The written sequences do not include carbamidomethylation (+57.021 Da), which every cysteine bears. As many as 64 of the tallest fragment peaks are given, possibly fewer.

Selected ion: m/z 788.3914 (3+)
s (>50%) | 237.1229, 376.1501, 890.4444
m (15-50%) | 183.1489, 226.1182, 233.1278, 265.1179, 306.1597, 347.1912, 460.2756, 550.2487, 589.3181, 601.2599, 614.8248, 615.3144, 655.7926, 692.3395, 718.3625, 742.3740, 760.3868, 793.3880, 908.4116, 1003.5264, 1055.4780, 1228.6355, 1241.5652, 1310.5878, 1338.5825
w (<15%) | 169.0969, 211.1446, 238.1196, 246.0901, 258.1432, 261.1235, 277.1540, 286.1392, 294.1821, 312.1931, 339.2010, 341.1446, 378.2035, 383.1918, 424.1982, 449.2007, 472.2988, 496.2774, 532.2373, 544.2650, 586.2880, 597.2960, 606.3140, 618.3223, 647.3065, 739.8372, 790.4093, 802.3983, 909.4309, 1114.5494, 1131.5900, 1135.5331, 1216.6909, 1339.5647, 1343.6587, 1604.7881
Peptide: TYLGDPIPYDPQITAEELAEK
Estimated probability: 0.99
Runners-up: none found
Modified residues: none
Theoretical neutral mass: 2362.1580 Da
Intensity explained: 68%
Backbone bonds with an ion: 14 of 20
Protein: DGAT1/2-independent enzyme synthesizing storage lipids (TMEM68, Q96MH6)
Residues: 276-296
Annotated peaks:
347.1912	y3
460.2756	y4
589.3181	y5
718.3625	y6
890.4444	y8
1003.5264	y9
1131.5900	y10
1228.6355	y11
614.8248	y11²⁺
1343.6587	y12
802.3983	y14²⁺
265.1179	b2
378.2035	b3
550.2487	b5
647.3065	b6
760.3868	b7
1135.5331	b10
258.1432	y2-H2O
1114.5494	y10-NH3
606.3140	y11-NH3²⁺
793.3880	y14-H2O²⁺
532.2373	b5-H2O
742.3740	b7-H2O
237.1229	a2
183.1489	internal PI-CO
211.1446	internal PI
226.1182	internal PQ
233.1278	internal PY-CO
261.1235	internal PY
277.1540	internal YL
286.1392	internal LGD
339.2010	internal PQI
341.1446	internal DPQ
376.1501	internal PYD
383.1918	internal LGDP
449.2007	internal YLGD
586.2880	internal PIPYD
601.2599	internal PYDPQ

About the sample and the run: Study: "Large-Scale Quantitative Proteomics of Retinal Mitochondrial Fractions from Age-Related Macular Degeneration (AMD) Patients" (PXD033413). Source organism: Homo sapiens. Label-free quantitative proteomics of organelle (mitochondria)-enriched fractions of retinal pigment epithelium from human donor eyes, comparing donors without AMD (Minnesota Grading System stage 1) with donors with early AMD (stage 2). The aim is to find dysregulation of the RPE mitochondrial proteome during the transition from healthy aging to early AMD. Experimental condition: material: retinal pigment epithelium, organelle-enriched fraction; clinical group: early AMD (Minnesota Grading System stage 2). Enzyme: trypsin. Run on Orbitrap Fusion Lumos.